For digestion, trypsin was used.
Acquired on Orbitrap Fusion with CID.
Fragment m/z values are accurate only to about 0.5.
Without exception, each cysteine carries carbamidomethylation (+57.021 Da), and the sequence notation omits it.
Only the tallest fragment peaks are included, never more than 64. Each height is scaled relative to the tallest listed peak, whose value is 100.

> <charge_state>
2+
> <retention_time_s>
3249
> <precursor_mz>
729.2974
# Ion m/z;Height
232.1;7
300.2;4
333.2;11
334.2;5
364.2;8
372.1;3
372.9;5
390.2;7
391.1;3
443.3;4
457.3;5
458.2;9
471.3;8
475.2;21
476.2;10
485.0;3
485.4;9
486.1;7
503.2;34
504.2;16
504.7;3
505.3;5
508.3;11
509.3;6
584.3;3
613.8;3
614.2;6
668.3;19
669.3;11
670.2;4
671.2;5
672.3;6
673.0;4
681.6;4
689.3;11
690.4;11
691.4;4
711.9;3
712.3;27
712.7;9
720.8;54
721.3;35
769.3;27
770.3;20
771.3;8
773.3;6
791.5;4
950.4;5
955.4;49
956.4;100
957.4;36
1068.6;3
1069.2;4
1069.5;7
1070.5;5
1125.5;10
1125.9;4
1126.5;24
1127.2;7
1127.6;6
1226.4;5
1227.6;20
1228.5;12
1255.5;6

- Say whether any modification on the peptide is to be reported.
  Modifications to report: none.

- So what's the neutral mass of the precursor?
  The expression (m/z − 1.00728) × 2 evaluates to 1456.580 Da.

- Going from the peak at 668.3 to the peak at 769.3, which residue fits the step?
  Delta = 101.0; match: threonine (T) (residue mass 101.0).

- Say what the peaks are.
  y3+ +CGK at 364.2, y5+ +GS at 508.3, y6+ +C at 668.3, y7+ +T at 769.3, y8+ +W at 955.4, y9+ +I at 1068.6, y10+ +G at 1125.5, y11++ +T at 613.8, b2+ +CA at 232.1, b3+ +T at 333.2, b4+ +G at 390.2, b5+ +I at 503.2, b6+ +W at 689.3, b8+ +TC at 950.4, b4-H2O+ at 372.1, b6-H2O+ at 671.2, a5+ at 475.2, precursor-H2O++ at 720.8, precursor-NH3++ at 721.3

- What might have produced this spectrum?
  CATGIWTCGSCGK (firm)

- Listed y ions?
  y3, y5, y6, y7, y8, y9, y10 and y11.

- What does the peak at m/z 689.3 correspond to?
  m/z 689.3 represents b6+, namely the first 6 residues (CATGIW), charge 1+.

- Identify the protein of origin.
  60S ribosomal protein L37a (AB1Y20_016859, A0AB34ICC6), residues 151 to 163.

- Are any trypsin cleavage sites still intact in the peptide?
  Missed sites: 0.